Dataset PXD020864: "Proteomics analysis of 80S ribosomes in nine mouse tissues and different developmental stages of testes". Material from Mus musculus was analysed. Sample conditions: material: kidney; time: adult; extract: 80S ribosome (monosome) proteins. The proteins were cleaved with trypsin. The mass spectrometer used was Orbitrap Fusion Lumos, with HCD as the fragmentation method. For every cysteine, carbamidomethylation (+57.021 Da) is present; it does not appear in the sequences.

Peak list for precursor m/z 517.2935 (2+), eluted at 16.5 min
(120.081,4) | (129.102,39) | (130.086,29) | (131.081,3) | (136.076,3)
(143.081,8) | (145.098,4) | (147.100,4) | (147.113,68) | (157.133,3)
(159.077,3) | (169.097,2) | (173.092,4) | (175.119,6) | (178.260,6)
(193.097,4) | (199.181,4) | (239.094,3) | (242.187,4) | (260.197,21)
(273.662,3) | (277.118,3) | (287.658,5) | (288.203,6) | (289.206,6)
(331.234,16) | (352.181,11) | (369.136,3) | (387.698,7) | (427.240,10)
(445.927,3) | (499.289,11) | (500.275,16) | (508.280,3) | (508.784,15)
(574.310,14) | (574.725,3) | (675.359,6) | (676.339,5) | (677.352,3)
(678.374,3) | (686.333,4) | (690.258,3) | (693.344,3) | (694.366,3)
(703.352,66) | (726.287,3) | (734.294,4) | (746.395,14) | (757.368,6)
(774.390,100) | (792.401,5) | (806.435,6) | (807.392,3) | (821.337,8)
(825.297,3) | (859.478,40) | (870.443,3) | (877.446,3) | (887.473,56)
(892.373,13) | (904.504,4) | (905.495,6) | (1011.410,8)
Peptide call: RAQAFEAIK, probability 0.99
Modified residues: none
Calculated monoisotopic mass: 1032.5716 Da
Precursor error: +0.8 ppm
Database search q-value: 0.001
Source protein: Large ribosomal subunit protein mL63 (Mrpl57, Q9CQF8)
Protein's organism: Mus musculus
Neutral mass: 1032.572 Da
Peaks accounted for: 120.081 imm F, 129.102 y1-H2O, 130.086 y1-NH3, 147.113 y1, 242.187 y2-H2O, 260.197 y2, 277.118 int. FE, 287.658 b5++, 331.234 y3, 352.181 b6++, 387.698 b7++, 427.240 b4, 508.784 parent-NH3++, 574.310 b5, 675.359 a6, 703.352 b6, 746.395 a7, 757.368 b7-NH3, 774.390 b7, 806.435 y7, 859.478 a8, 870.443 b8-NH3, 887.473 b8